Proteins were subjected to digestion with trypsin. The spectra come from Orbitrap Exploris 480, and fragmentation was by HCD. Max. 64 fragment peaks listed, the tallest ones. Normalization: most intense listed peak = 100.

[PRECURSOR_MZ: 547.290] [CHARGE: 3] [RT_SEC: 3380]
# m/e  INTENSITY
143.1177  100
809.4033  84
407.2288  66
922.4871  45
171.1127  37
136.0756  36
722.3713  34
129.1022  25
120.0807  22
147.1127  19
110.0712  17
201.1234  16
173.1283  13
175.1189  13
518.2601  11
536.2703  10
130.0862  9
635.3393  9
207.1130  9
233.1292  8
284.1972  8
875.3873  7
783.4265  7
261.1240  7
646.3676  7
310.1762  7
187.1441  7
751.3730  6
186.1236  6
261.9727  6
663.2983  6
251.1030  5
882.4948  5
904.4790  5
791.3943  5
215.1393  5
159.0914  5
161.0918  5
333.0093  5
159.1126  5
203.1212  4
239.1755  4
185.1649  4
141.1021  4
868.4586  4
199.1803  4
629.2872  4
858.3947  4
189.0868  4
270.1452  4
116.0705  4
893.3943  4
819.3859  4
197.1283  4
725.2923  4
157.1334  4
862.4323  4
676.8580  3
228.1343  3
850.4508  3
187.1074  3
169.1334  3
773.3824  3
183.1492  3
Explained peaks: Imm-H 110.0712 | Imm-F 120.0807 | a2 161.0918 | y1 175.1189 | b2 189.0868 | b3-H2O 270.1452 | y6 646.3676 | y12++ 676.8580 | y7 783.4265 | y8 882.4948
Assignment: TSVNEQVVHGFPGLR
Confidence: likely, 75%